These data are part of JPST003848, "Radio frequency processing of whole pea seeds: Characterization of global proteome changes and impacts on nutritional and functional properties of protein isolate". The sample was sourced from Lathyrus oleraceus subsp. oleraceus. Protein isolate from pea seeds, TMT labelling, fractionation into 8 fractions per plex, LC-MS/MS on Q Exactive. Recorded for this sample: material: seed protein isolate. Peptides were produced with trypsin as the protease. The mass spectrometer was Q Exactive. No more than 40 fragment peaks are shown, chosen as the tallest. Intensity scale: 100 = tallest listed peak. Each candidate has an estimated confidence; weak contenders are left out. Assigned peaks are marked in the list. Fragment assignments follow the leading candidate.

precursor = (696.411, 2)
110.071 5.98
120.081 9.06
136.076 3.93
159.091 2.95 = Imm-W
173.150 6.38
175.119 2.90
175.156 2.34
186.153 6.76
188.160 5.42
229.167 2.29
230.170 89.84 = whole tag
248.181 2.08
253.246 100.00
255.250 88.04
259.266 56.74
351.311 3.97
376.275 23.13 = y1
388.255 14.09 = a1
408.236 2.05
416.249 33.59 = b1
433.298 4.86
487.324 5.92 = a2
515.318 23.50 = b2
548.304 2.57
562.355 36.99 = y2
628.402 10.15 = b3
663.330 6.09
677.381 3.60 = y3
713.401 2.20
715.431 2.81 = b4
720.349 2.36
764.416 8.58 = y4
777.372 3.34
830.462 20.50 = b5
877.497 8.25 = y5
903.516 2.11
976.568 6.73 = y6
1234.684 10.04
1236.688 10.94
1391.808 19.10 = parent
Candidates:
1) [TMT6plex]-WVLSDWK[TMT6plex] (very high)
Mods: a TMT 6/10/11-plex tag on the N-terminus and a TMT 6/10/11-plex tag on K7
Elemental formula: C62[13C]8H104N12[15N]2O15
Backbone bonds with an ion: 6 of 6
Protein: Calreticulin (KIW84_075632, A0A9D4VVH6)
Protein positions: 39-45
Organism: Pisum sativum
Neutral mass: 1390.807 Da
Order not fixed by the main ion series: none